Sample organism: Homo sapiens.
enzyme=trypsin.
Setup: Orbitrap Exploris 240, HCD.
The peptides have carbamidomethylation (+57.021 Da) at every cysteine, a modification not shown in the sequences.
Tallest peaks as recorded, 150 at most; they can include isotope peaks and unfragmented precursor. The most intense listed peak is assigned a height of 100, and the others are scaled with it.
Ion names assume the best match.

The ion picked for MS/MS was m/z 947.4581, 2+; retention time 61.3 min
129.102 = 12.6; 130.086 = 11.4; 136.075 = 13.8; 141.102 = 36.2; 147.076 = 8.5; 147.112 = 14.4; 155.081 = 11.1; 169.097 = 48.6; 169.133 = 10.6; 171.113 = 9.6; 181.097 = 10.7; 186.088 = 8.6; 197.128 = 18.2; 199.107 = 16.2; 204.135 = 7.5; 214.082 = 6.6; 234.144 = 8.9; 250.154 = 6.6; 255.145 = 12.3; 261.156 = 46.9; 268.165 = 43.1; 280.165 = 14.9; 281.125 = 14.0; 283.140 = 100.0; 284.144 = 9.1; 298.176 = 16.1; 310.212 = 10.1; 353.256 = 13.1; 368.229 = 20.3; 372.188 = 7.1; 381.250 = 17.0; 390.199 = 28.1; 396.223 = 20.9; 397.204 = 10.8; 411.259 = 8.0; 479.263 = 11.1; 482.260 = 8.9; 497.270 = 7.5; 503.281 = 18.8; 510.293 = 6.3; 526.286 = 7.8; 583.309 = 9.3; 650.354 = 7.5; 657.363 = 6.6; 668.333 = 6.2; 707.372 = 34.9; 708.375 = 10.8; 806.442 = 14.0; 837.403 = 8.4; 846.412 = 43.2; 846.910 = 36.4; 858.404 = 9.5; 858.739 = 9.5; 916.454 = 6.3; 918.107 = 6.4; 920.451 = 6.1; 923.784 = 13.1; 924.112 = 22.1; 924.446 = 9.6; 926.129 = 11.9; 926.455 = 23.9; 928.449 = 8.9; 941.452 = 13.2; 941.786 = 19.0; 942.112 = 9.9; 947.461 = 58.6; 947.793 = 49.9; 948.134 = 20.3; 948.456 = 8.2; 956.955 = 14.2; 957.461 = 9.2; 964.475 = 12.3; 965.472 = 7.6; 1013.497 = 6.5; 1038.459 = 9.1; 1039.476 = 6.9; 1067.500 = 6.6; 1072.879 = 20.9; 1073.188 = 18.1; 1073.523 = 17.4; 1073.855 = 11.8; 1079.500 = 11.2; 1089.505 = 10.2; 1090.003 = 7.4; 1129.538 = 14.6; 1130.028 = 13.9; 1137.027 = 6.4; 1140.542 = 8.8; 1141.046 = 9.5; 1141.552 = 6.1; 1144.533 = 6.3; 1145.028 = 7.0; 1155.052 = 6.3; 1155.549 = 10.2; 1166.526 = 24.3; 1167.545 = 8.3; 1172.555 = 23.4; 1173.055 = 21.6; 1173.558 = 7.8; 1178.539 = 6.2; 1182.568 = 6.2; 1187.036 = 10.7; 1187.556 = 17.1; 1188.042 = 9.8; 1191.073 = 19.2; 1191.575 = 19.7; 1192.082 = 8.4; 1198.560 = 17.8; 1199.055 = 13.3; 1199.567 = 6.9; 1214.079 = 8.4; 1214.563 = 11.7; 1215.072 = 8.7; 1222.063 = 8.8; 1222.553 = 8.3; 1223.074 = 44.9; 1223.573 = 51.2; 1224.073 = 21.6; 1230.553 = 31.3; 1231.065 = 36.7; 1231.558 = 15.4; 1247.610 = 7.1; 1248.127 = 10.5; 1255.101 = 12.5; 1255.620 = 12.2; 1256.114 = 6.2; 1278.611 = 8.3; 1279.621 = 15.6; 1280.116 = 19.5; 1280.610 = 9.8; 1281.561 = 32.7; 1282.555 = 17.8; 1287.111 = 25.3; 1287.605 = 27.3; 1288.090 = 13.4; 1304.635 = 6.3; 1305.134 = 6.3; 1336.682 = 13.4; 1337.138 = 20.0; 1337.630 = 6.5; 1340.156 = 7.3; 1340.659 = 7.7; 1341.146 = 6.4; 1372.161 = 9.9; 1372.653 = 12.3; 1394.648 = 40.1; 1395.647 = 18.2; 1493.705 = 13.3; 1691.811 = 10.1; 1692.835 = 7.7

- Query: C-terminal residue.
  K (lysine).

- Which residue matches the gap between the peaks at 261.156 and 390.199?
  It works out to 129.043, which fits glutamate (E) (residue mass 129.043).

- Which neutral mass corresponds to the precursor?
  A neutral mass of 1892.902 Da follows from (m/z − 1.00728) × 2.

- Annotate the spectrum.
  147.112: y1 +K, 204.135: y2 +G, 261.156: y3 +G, 390.199: y4 +E, 503.281: y5 +L, 650.354: y6 +F, 707.372: y7 +G, 806.442: y8 +V, 155.081: b2 +PG, 283.140: b3 +Q, 396.223: b4 +I, 497.270: b5 +T, 668.333: b7 +GN, 928.449: b9 +M(ox)I, 1187.556: b11 +CV, 129.102: y1-18, 130.086: y1-17, 372.188: y4-18, 479.263: b5-18, 255.145: a3, 368.229: a4, 947.461: parent^2, 284.144: b3 iso1, 708.375: y7 iso1

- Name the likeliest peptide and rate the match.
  {"PGQITGNM(ox)ICVGFLEGGK": "99%"}

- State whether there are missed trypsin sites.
  There are none.

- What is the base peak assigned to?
  At m/z 283.140 the ion is b3, which denotes the first 3 residues (PGQ), charge 1+.